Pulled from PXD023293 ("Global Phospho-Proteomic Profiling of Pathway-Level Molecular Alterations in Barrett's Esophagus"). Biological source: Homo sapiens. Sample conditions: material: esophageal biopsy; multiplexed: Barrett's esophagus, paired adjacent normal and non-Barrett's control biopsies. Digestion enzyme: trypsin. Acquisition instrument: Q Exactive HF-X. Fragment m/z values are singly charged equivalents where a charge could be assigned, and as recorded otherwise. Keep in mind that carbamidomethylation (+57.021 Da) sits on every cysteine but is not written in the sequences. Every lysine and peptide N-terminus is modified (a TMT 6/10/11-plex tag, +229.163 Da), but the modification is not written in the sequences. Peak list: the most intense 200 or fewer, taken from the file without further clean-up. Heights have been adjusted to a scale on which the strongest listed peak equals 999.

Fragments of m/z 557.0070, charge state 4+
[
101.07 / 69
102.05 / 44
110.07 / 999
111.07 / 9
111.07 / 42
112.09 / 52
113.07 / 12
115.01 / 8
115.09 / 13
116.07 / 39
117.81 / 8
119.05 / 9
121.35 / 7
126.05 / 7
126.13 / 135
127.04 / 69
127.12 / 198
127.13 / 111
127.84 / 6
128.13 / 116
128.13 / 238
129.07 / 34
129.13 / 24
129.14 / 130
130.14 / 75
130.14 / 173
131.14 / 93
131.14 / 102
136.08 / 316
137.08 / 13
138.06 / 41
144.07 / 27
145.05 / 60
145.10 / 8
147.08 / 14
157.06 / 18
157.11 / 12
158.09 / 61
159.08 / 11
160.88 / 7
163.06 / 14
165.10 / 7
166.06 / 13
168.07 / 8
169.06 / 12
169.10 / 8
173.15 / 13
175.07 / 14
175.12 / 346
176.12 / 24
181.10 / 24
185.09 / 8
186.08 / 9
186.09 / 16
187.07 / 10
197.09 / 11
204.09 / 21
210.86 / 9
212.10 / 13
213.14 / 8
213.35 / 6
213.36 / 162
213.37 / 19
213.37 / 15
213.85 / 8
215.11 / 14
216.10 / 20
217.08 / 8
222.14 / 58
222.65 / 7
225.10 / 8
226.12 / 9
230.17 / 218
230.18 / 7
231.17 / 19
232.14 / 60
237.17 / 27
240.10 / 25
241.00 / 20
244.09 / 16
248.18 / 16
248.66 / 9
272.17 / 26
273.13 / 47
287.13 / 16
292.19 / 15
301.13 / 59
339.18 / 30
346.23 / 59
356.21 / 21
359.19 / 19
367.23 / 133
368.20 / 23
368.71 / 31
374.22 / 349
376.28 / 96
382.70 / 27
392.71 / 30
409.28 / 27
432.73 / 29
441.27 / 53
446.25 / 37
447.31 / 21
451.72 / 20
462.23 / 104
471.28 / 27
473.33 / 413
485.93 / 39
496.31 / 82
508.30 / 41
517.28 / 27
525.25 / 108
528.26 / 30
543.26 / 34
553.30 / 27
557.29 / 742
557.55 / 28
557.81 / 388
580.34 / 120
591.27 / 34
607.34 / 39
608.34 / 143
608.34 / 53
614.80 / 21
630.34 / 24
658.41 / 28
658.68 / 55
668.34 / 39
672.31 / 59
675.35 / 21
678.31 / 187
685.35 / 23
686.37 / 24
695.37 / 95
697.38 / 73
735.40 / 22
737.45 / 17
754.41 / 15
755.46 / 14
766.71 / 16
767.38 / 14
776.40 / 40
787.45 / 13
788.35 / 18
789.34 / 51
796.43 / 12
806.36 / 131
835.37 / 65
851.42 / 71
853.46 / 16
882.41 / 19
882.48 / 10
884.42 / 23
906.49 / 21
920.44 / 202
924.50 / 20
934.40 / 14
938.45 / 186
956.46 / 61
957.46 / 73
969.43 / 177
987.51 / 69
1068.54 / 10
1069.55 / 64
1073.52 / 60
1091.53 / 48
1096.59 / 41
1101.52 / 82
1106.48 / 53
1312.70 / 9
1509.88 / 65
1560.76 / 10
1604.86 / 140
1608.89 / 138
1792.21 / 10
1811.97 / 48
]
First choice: GSPHSSSSYHYQSEGTER
Certainty: firm
Also possible: -
Chemical formula: C90[13C]4H138N27[15N]O35
Explained intensity: 53%
Taxon: Homo sapiens
Precursor neutral mass: 2223.999 Da
Peak assignments: 110.07 [imm H] | 374.22 [b2] | 175.12 [y1] | 136.08 [imm Y] | 128.13 [reporter ion] | 230.17 [tag ion] | 127.12 [reporter ion] | 678.31 [y6] | 938.45 [b8-18] | 969.43 [y8] | 130.14 [reporter ion] | 608.34 [b4] | 126.13 [reporter ion] | 806.36 [y7] | 129.14 [reporter ion] | 580.34 [a4] | 128.13 [reporter ion] | 127.13 [reporter ion] | 462.23 [y4] | 131.14 [reporter ion] | 695.37 [b5] | 131.14 [reporter ion] | 1101.52 [b9-18] | 130.14 [reporter ion] | 957.46 [b8+i] | 851.42 [b7-18] | 101.07 [imm Q] | 956.46 [b8] | 158.09 [y1-17] | 346.23 [a2] | 301.13 [int. YH] | 1106.48 [y9] | 112.09 [imm R-17] | 789.34 [y7-17] | 273.13 [int. YH-28] | 102.05 [imm E] | 111.07 [imm H+i] | 591.27 [y5] | 339.18 [b5-18(2+)] | 382.70 [b6-18(2+)] | 471.28 [b3] | 129.13 [reporter ion] | 176.12 [y1+i] | 356.21 [b2-18] | 216.10 [int. QS] | 231.17 [tag ion+i] | 157.06 [int. SS-18] | 788.35 [y7-18] | 287.13 [y2-17] | 175.07 [int. SS] | 147.08 [int. SS-28] | 137.08 [imm Y+i] | 169.06 [int. EG-18] | 157.11 [y1-18] | 159.08 [int. GT] | 187.07 [int. EG] | 217.08 [int. SE] | 225.10 [int. HS] | 185.09 [int. SP]